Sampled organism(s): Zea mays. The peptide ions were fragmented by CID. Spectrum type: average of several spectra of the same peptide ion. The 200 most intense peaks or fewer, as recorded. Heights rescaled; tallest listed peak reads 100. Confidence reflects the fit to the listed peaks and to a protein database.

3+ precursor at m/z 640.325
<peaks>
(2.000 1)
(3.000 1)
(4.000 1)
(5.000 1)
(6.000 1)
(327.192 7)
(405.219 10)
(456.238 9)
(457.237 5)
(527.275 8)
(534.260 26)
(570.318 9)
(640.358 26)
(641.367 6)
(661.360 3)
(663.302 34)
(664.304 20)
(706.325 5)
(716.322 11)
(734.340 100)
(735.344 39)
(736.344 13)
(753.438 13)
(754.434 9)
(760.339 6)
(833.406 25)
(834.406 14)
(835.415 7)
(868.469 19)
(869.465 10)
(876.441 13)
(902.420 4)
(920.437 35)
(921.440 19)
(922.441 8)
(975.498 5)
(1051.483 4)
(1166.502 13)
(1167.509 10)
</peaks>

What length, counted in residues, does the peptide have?
It contains 18 residues.

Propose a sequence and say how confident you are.
ALAALEAIDMSVAEEVMR
Assignment confidence: 99%

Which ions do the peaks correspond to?
| m/z | ion |
|---|---|
| 405.219 | y3 |
| 534.260 | y4 |
| 663.302 | y5 |
| 664.304 | y5 isotope |
| 716.322 | y6-H2O |
| 734.340 | y6 |
| 735.344 | y6 isotope |
| 736.344 | y6 2nd isotope |
| 753.438 | b8 |
| 754.434 | b8 isotope |
| 833.406 | y7 |
| 834.406 | y7 isotope |
| 835.415 | y7 2nd isotope |
| 868.469 | b9 |
| 869.465 | b9 isotope |
| 902.420 | y8-H2O |
| 920.437 | y8 |
| 921.440 | y8 isotope |
| 922.441 | y8 2nd isotope |
| 1051.483 | y9 |
| 1166.502 | y10 |
| 1167.509 | y10 isotope |

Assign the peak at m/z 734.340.
For m/z 734.340, the assignment is y6: the last 6 residues (AEEVMR), charge 1+.

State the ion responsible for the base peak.
m/z 734.340 is labelled y6, which refers to the last 6 residues (AEEVMR), charge 1+.

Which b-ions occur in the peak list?
b8 and b9.

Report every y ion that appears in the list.
y3, y4, y5, y6, y7, y8, y9 and y10.